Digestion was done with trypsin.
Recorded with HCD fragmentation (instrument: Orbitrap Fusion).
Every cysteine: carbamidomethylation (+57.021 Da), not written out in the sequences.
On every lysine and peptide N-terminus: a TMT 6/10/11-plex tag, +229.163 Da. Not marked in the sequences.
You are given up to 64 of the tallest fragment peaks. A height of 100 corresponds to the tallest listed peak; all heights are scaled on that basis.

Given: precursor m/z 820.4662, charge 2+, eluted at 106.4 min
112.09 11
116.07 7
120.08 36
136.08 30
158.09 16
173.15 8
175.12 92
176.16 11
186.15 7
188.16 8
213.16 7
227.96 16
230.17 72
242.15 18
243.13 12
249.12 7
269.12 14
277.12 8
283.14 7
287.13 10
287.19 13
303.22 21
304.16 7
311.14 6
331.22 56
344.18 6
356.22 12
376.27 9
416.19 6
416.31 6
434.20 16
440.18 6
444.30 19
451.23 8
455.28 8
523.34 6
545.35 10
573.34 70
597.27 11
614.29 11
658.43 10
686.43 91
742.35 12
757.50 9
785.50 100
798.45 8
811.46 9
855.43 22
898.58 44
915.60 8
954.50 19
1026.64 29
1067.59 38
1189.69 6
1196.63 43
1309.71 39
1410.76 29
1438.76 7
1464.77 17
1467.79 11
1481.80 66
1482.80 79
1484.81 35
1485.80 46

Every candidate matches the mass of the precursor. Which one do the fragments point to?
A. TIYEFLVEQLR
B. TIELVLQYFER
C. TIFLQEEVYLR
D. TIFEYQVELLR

TIELVLQYFER, candidate B.

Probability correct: 99%
Matched peaks: 785.50 -> b5, 175.12 -> y1, 686.43 -> b4, 230.17 -> intact tag, 573.34 -> b3, 331.22 -> b1, 898.58 -> b6, 1196.63 -> y9, 1309.71 -> y10, 1067.59 -> y8, 120.08 -> F immonium, 136.08 -> Y immonium, 1026.64 -> b7, 855.43 -> y6, 303.22 -> a1, 954.50 -> y7, 444.30 -> b2, 242.15 -> int(LQ), 434.20 -> y3-NH3, 158.09 -> y1-NH3, 356.22 -> int(IEL), 243.13 -> int(IE), 742.35 -> y5, 112.09 -> R-NH3 immonium, 614.29 -> y4, 597.27 -> y4-NH3, 545.35 -> a3, 287.13 -> y2-NH3, 658.43 -> a4, 811.46 -> precursor-H2O++, 757.50 -> a5, 277.12 -> int(FE), 455.28 -> int(IELV), 451.23 -> y3, 213.16 -> int(LV), 304.16 -> y2, 249.12 -> int(FE-CO), 283.14 -> int(YF-CO), 416.31 -> a2, 440.18 -> int(YFE), 1189.69 -> b8, 311.14 -> int(YF)